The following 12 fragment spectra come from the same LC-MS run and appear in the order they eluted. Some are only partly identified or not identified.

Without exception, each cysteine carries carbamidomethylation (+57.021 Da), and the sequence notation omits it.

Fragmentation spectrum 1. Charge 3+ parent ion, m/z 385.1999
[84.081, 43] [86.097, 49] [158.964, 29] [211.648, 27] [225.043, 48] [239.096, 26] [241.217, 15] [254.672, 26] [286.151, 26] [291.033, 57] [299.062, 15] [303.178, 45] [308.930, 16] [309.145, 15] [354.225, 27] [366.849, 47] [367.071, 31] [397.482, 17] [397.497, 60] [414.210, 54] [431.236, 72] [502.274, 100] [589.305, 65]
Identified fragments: 303.178 = y2, 431.236 = y3, 502.274 = y4, 589.305 = y5, 286.151 = y2-NH3, 414.210 = y3-NH3, 354.225 = b3-H3PO4, 84.081 = immonium K-NH3, 86.097 = immonium L/I
Proposed peptide: KRS(ph)ISAQQR (almost certain)
Calculated mass: 1152.5765 Da | Organism: Homo sapiens | Residues the ladder does not order: K1-I4, Q8-R9

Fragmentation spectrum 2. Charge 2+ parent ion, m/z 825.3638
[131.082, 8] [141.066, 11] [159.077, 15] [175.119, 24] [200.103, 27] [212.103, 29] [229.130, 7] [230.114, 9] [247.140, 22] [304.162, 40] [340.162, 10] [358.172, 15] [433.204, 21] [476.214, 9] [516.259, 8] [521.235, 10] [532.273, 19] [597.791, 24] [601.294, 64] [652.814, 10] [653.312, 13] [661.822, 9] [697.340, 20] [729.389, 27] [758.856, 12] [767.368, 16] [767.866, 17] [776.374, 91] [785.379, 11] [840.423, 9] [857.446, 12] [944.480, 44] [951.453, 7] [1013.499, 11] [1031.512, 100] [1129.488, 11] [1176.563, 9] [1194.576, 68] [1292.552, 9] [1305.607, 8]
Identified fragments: 175.119 = y1, 304.162 = y2, 433.204 = y3, 532.273 = y4, 1129.488 = y9, 1292.552 = y10, 159.077 = b2, 230.114 = b3, 358.172 = b4, 521.235 = b5, 951.453 = b9, 601.294 = y5-H3PO4, 729.389 = y6-H3PO4, 857.446 = y7-H3PO4, 944.480 = y8-H3PO4, 1031.512 = y9-H3PO4, 516.259 = y9-H3PO4++, 1194.576 = y10-H3PO4, 597.791 = y10-H3PO4++, 661.822 = y11-H3PO4++, 697.340 = y12-H3PO4++, 141.066 = b2-H2O, 212.103 = b3-H2O, 340.162 = b4-H2O, 131.082 = a2, 776.374 = p-H3PO4++, 200.103 = int AQ
Proposed peptide: GTAQYSSQKS(ph)VEER (almost certain)
Calculated mass: 1648.7094 Da | Organism: Homo sapiens | Residues the ladder does not order: G1-T2, S6-K9

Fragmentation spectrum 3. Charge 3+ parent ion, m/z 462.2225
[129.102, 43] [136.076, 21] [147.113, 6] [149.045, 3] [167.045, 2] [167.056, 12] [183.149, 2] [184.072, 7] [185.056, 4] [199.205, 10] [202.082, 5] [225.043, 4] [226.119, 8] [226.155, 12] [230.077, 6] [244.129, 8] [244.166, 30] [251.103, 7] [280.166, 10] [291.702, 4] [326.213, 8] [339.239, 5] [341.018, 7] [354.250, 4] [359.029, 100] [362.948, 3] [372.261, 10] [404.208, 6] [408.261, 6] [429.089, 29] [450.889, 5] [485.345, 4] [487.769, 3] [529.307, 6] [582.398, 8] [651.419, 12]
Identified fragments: 147.113 = y1, 244.166 = y2, 372.261 = y3, 485.345 = y4, 582.398 = y5, 291.702 = y5++, 230.077 = b2, 129.102 = y1-H2O, 226.155 = y2-H2O, 354.250 = y3-H2O, 651.419 = y6-H3PO4, 326.213 = y6-H3PO4++, 529.307 = y9-H3PO4++, 202.082 = a2, 339.239 = int PIK, 136.076 = immonium Y
Proposed peptide: NDYDKS(ph)PIKPK (almost certain)
Calculated mass: 1383.6435 Da | Organism: Homo sapiens | Residues the ladder does not order: N1-D2, Y3-S6

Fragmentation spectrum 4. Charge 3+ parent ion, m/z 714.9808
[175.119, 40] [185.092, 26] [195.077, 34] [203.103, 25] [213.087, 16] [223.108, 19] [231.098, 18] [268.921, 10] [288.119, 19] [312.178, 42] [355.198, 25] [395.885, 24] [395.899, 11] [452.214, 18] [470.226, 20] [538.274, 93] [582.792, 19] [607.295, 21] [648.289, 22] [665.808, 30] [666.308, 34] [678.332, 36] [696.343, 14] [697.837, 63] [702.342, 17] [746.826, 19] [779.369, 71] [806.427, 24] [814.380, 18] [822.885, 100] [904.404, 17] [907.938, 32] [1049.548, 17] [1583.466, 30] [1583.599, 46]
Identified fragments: 175.119 = y1, 312.178 = y2, 538.274 = y4, 904.404 = y7, 746.826 = y12++, 231.098 = b2, 288.119 = b3, 607.295 = y5-H3PO4, 678.332 = y6-H3PO4, 806.427 = y7-H3PO4, 1049.548 = y9-H3PO4, 582.792 = y10-H3PO4++, 697.837 = y12-H3PO4++, 779.369 = y13-H3PO4++, 822.885 = y14-H3PO4++, 907.938 = y16-H3PO4++, 213.087 = b2-H2O, 470.226 = b5-H2O, 203.103 = a2
Proposed peptide: ETGLSYTEDDKKAS(ph)PEHR (highly likely)
Calculated mass: 2141.9267 Da | Organism: Homo sapiens | Residues the ladder does not order: E1-T2, L4-Y6, T7-K11, K12-S14, P15-E16

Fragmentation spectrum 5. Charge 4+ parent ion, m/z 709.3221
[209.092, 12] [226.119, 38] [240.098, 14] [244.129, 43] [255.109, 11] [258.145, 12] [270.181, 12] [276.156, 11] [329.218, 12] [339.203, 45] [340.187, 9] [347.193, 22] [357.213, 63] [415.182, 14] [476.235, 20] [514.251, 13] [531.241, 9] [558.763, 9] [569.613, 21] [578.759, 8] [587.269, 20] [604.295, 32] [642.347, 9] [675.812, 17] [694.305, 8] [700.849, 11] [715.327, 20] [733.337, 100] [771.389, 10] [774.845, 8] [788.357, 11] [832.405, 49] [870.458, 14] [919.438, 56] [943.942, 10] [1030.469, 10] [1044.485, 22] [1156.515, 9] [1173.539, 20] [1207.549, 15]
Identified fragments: 276.156 = y2, 347.193 = y3, 476.235 = y4, 604.295 = y5, 733.337 = y6, 832.405 = y7, 919.438 = y8, 244.129 = b2, 357.213 = b3, 642.347 = b6, 771.389 = b7, 870.458 = b8, 700.849 = b13++, 258.145 = y2-H2O, 587.269 = y5-NH3, 715.327 = y6-H2O, 1030.469 = y9-NH3, 558.763 = y10-H3PO4++, 1173.539 = y11-H3PO4, 226.119 = b2-H2O, 339.203 = b3-H2O, 340.187 = b3-NH3, 329.218 = a3, 415.182 = int PSTE, 514.251 = int PSTEV
Proposed peptide: DKLPSTEVKEDSAYGS(ph)QSVEQEAEK (more likely than not); alternatively DKLPSTEVKEDS(ph)AYGSQSVEQEAEK (less likely)
Organism: Homo sapiens

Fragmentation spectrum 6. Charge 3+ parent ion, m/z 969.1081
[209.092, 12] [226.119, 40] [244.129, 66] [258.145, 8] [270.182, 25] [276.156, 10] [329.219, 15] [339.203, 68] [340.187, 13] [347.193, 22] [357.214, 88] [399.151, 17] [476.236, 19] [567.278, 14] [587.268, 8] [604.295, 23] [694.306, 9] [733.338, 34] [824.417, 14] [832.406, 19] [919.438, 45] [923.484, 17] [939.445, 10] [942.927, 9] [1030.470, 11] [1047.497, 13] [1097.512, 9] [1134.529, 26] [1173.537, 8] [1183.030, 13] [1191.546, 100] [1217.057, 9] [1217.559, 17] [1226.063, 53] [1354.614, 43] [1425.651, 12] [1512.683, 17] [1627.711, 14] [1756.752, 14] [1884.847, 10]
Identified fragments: 276.156 = y2, 347.193 = y3, 476.236 = y4, 604.295 = y5, 733.338 = y6, 832.406 = y7, 919.438 = y8, 1047.497 = y9, 1134.529 = y10, 1191.546 = y11, 1354.614 = y12, 1425.651 = y13, 1512.683 = y14, 1627.711 = y15, 1756.752 = y16, 1884.847 = y17, 942.927 = y17++, 244.129 = b2, 357.214 = b3, 258.145 = y2-H2O, 587.268 = y5-NH3, 1030.470 = y9-NH3, 1173.537 = y11-H2O, 1226.063 = y23-H3PO4++, 226.119 = b2-H2O, 339.203 = b3-H2O, 340.187 = b3-NH3, 824.417 = b8-H3PO4, 923.484 = b9-H3PO4, 329.219 = a3
Proposed peptide: DKLPST(ph)AEVKEDSAYGSQSVEQEAEK (about even); alternatively DKLPS(ph)TAEVKEDSAYGSQSVEQEAEK (about even)
Organism: Homo sapiens

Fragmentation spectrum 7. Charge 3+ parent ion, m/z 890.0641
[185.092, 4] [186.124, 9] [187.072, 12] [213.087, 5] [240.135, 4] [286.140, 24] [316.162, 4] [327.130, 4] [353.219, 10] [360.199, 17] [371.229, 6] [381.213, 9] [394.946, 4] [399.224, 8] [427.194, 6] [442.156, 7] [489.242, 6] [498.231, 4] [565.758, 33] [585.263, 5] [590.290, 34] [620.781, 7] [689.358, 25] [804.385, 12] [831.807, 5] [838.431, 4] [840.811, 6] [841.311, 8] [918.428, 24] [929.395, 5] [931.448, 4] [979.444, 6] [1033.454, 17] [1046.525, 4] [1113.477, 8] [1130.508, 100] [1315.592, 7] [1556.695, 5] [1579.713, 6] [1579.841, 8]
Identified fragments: 360.199 = y3, 489.242 = y4, 590.290 = y5, 689.358 = y6, 804.385 = y7, 918.428 = y8, 1033.454 = y9, 1130.508 = y10, 565.758 = y10++, 1315.592 = y12, 187.072 = b2, 286.140 = b3, 399.224 = b4, 1113.477 = y10-NH3, 620.781 = y11-H2O++, 1556.695 = y15-H3PO4, 381.213 = b4-H2O, 838.431 = b8-H2O, 371.229 = a4, 185.092 = int PD-CO, 213.087 = int PD, 327.130 = int PDN, 442.156 = int PDND
Proposed peptide: EGVILTNESAAS(ph)TGQPDNDVTEGQR (about even); alternatively EGVILTNESAAST(ph)GQPDNDVTEGQR (less likely); alternatively EGVILTNES(ph)AASTGQPDNDVTEGQR (less likely); alternatively EGVILT(ph)NESAASTGQPDNDVTEGQR (less likely)
Organism: Homo sapiens

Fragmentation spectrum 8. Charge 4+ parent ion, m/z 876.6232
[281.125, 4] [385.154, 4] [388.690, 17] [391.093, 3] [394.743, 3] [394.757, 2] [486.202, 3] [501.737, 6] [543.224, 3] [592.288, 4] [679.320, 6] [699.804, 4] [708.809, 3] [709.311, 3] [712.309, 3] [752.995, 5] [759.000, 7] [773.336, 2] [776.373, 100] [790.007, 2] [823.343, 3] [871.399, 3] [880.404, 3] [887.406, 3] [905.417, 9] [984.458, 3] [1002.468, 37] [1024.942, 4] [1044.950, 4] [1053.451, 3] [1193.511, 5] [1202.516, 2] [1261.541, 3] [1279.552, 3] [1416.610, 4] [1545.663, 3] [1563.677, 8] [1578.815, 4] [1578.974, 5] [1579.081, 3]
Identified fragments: 592.288 = y5, 679.320 = y6, 776.373 = y7, 388.690 = y7++, 905.417 = y8, 1002.468 = y9, 501.737 = y9++, 1279.552 = b10, 1416.610 = b11, 708.809 = b11++, 1563.677 = b12, 880.404 = b14++, 1024.942 = b16++, 1053.451 = b17++, 887.406 = y8-H2O, 984.458 = y9-H2O, 385.154 = b3-H2O, 1261.541 = b10-H2O, 699.804 = b11-H2O++, 1545.663 = b12-H2O, 773.336 = b12-H2O++, 871.399 = b14-H2O++, 1202.516 = b20-H3PO4++, 391.093 = int CDD, 486.202 = int PVCE, 543.224 = int PVCEG, 709.311 = b11++ 13C
Proposed peptide: ELCDDEKEFIHFPVCEGTS(ph)QPEPSCSAVR (about even); alternatively ELCDDEKEFIHFPVCEGT(ph)SQPEPSCSAVR (about even)
Organism: Homo sapiens

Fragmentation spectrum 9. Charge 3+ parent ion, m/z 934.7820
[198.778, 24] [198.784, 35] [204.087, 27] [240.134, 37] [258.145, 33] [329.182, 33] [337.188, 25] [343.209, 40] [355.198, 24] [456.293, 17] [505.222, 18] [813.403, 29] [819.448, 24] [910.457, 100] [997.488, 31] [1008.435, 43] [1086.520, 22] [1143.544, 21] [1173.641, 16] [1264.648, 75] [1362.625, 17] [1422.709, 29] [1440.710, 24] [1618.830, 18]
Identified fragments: 343.209 = y3, 456.293 = y4, 1008.435 = y9, 1362.625 = y13, 258.145 = b3, 329.182 = b4, 1086.520 = b11, 1143.544 = b12, 1440.710 = b15, 813.403 = y8-H3PO4, 910.457 = y9-H3PO4, 1264.648 = y13-H3PO4, 1618.830 = y17-H3PO4, 240.134 = b3-H2O, 1422.709 = b15-H2O, 355.198 = int GPSL
Proposed peptide: ASVAVSSFEHAGPSLPGLSPGACS(ph)LPAR (highly likely)
Calculated mass: 2801.3208 Da | Organism: Homo sapiens | Residues the ladder does not order: A1-V3, V5-A11, P13-L15, P16-S19, P20-S24, P26-R28

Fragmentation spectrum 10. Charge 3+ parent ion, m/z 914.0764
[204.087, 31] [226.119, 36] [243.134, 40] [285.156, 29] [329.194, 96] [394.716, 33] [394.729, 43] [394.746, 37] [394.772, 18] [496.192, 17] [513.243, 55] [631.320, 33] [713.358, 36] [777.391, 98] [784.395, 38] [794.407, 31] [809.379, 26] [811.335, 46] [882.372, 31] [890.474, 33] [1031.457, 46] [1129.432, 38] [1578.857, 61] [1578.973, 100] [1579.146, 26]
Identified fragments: 329.194 = y3, 496.192 = y4, 811.335 = y7, 882.372 = y8, 1129.432 = y10, 243.134 = b2, 513.243 = y5-H3PO4, 713.358 = y7-H3PO4, 784.395 = y8-H3PO4, 1031.457 = y10-H3PO4, 794.407 = b8-NH3, 890.474 = b9-H2O, 226.119 = int PQ, 285.156 = int LGN
Proposed peptide: LELGNLGNPQMSQQTSCASLDS(ph)PGR (highly likely)
Calculated mass: 2739.1993 Da | Organism: Homo sapiens | Residues the ladder does not order: L1-E2, L3-T15, S16-C17, S19-D21, P23-R25

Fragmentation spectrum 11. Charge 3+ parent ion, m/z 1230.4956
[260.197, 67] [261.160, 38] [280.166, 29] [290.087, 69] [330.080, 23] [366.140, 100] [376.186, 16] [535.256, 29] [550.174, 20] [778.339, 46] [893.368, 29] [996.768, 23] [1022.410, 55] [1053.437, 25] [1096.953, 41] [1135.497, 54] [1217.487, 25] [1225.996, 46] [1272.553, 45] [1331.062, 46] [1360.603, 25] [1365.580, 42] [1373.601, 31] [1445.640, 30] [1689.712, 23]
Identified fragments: 260.197 = y2, 535.256 = y4, 778.339 = y6, 893.368 = y7, 1022.410 = y8, 1135.497 = y9, 1272.553 = y10, 1373.601 = y11, 261.160 = b2, 376.186 = b3
Proposed peptide: FLDDDGSIS(ph)PIEESTAEDEDATHLEDNECDIK (about even); alternatively FLDDDGS(ph)ISPIEESTAEDEDATHLEDNECDIK (less likely); alternatively FLDDDGSISPIEES(ph)TAEDEDATHLEDNECDIK (less likely); alternatively FLDDDGSISPIEEST(ph)AEDEDATHLEDNECDIK (less likely)
Organism: Homo sapiens

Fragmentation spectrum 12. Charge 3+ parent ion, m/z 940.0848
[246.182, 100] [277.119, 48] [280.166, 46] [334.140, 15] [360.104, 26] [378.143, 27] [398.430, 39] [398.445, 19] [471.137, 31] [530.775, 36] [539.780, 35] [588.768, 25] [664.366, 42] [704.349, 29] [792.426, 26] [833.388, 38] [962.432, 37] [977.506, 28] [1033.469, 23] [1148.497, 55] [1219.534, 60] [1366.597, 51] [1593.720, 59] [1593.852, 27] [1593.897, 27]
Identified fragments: 246.182 = y2, 704.349 = y6, 833.388 = y7, 962.432 = y8, 1033.469 = y9, 1148.497 = y10, 1219.534 = y11, 1366.597 = y12, 378.143 = b3, 280.166 = b3-H3PO4, 664.366 = b7-H3PO4, 792.426 = b8-H3PO4, 977.506 = b10-H3PO4, 277.119 = int FE, 334.140 = int FAD, 360.104 = int EDD
Proposed peptide: T(ph)PVPSTVQANTFEFADAEEDDEVKV (almost certain)
Calculated mass: 2817.2270 Da | Organism: Homo sapiens | Residues the ladder does not order: T1-V3, P4-E13, D20-V23, K24-V25

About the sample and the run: The sample derives from Homo sapiens. Peptides were produced with trypsin as the protease. Fragment spectra were generated by HCD and measured on Q Exactive HF.